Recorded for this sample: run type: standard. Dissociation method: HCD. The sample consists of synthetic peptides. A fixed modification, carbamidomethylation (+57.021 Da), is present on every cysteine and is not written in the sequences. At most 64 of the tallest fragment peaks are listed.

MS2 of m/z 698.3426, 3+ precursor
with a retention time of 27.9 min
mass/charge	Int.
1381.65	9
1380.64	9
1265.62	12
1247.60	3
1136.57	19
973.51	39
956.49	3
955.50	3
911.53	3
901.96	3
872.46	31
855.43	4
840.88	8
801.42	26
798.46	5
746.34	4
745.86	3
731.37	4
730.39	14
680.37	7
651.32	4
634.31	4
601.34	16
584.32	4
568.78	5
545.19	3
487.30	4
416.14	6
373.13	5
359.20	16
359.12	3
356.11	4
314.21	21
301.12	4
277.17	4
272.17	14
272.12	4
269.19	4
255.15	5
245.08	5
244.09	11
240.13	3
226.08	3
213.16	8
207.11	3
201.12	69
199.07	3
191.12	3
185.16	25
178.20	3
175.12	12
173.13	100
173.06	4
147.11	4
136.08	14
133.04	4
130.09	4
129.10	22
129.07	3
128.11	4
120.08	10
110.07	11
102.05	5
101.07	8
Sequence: TVLVGDQDEYTAAENKSPR [firm]
Monoisotopic mass: 2092.0073 Da; Observed mass: 2092.006 Da
Labelled peaks: 173.13 = a2, 201.12 = b2, 973.51 = y9, 872.46 = y8, 801.42 = y7, 185.16 = VL-CO internal, 314.21 = b3, 1136.57 = y10, 359.20 = y3, 601.34 = y5, 136.08 = immonium Y, 730.39 = y6, 272.17 = y2, 175.12 = y1, 244.09 = DQ internal, 1381.65 = y12 13C, 1380.64 = y12, 101.07 = immonium Q, 213.16 = VL internal, 840.88 = y15++, 416.14 = GDQD internal, 245.08 = DE internal, 102.05 = immonium E, 568.78 = y10++, 255.15 = y2-NH3, 373.13 = QDE internal, 746.34 = y13-NH3++, 301.12 = GDQ internal, 487.30 = y4, 173.06 = GD internal, 272.12 = VGD internal, 855.43 = y8-NH3, 584.32 = y5-NH3, 956.49 = y9-NH3, 955.50 = y9-H2O, 359.12 = DQD internal, 1247.60 = y11-H2O